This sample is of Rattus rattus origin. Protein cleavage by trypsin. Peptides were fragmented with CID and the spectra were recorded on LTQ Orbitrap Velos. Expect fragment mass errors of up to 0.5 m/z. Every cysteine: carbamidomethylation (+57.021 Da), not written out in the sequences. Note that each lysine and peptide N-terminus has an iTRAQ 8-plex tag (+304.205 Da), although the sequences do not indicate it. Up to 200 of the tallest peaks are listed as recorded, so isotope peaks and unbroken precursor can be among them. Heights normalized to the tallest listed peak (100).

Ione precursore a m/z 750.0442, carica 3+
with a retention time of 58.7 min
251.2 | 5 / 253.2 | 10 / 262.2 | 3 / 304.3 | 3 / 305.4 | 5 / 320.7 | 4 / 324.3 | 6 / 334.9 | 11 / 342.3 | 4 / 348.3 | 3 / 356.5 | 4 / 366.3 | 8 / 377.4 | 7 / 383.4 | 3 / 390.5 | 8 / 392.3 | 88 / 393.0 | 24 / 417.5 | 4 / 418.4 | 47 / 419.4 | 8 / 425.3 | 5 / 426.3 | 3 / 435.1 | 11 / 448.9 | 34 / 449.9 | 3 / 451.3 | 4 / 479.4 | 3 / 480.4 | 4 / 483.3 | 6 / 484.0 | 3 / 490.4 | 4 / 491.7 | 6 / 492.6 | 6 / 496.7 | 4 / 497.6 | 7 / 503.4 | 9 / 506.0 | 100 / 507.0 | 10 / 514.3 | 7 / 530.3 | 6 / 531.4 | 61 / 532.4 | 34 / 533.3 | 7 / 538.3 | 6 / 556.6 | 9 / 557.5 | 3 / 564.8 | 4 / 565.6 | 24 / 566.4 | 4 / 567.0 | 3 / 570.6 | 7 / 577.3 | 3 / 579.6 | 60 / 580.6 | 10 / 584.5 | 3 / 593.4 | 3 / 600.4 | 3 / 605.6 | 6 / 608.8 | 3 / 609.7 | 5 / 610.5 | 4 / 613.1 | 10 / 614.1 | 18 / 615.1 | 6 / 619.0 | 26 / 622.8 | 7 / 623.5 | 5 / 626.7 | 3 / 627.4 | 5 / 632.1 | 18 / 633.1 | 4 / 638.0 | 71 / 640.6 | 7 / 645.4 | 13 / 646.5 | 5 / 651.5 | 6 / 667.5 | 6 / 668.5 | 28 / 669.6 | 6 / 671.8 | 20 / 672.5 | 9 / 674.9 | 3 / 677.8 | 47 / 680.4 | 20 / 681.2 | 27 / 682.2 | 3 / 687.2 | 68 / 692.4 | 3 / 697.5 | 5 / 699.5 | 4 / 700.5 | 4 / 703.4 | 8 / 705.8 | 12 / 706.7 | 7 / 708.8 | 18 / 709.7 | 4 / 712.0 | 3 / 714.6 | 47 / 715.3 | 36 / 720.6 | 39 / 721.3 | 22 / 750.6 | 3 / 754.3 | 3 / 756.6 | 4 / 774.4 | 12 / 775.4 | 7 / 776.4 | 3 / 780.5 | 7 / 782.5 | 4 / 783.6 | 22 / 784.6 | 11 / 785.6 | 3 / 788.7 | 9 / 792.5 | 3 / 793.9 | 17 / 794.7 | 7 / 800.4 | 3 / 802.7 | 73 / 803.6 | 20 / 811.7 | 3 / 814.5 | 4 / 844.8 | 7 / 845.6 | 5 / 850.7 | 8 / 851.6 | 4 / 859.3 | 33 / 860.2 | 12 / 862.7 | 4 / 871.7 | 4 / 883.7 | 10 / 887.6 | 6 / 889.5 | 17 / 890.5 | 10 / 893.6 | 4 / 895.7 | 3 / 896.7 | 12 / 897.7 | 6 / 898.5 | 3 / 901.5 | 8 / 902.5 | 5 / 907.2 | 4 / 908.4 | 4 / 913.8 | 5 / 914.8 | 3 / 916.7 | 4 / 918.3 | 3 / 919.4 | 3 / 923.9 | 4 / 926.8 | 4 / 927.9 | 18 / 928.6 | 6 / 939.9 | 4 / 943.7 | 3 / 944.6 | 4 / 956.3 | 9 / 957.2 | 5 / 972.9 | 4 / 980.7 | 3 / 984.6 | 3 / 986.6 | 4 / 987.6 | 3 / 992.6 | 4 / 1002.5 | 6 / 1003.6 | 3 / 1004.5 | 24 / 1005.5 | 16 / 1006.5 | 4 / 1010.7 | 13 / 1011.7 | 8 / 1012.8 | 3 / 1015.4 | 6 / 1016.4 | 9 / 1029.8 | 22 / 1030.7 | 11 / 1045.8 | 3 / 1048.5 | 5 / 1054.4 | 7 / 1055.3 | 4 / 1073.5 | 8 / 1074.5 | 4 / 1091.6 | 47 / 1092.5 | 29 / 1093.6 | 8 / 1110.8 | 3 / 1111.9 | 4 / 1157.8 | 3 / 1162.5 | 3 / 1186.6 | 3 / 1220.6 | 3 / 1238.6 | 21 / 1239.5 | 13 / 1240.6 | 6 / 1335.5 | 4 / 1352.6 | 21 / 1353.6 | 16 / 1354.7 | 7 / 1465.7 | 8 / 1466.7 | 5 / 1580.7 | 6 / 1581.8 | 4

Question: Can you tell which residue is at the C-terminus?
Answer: Residue: alanine (A).

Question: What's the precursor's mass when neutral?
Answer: A neutral mass of 2247.111 Da follows from (m/z − 1.00728) × 3.

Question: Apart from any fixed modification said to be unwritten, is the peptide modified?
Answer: Modifications to report: none.

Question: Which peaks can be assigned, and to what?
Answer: b6²⁺ at 506.0 | b4²⁺ at 392.3 | b11²⁺ at 802.7 | b14³⁺ at 638.0 | b15³⁺ at 687.2 | b2 at 531.4 | b7²⁺ at 579.6 | y10 at 1091.6 | b1 at 418.4 | b16³⁺ at 720.6 | y5 at 532.4 | b5²⁺ at 448.9 | b12²⁺ or y15²⁺ at 859.3 | y10 iso1 at 1092.5 | b3 at 668.5 | b13³⁺ at 619.0 | y9 at 1004.5 | b4 at 783.6 | b15²⁺ at 1029.8 | y11 at 1238.6 | y12 at 1352.6 | b9²⁺ at 680.4 | b13²⁺ at 927.9 | b8-H2O²⁺ at 614.1 | y8 at 889.5 | y12 iso1 at 1353.6 | y9 iso1 at 1005.5 | y6 at 645.4 | b6 at 1010.7 | y11 iso1 at 1239.5 | b5 at 896.7 | y7 at 774.4 | b4 iso1 at 784.6 | b3²⁺ at 334.9 | y8 iso1 at 890.5 | b14²⁺ at 956.3 | a2 at 503.4 | b1 iso1 at 419.4 | y10-H2O at 1073.5 | y13 at 1465.7 | b6 iso1 at 1011.7 | y5 iso1 at 533.3 | y7 iso1 at 775.4 | a3 at 640.6 | b3 iso1 at 669.6 | b5 iso1 at 897.7 | y13 iso1 at 1466.7 | y6-H2O at 627.4 | y6 iso1 at 646.5 | y10-H2O iso1 at 1074.5 | b6-H2O at 992.6 | b7 at 1157.8

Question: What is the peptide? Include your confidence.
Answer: LLHDLNFSDDEIHGFTA
Probability: 99%
Next best: none found

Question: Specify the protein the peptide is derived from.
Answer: Cytochrome b5 reductase 4 (Cyb5r4, Q68EJ0, Rattus norvegicus), residues 504 to 520.

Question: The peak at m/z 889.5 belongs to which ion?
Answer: Peak m/z 889.5 -> y8: the last 8 residues (DEIHGFTA), charge 1+.

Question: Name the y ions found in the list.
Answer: y5, y6, y7, y8, y9, y10, y11, y12 and y13.

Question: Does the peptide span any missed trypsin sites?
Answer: Missed cleavages: none.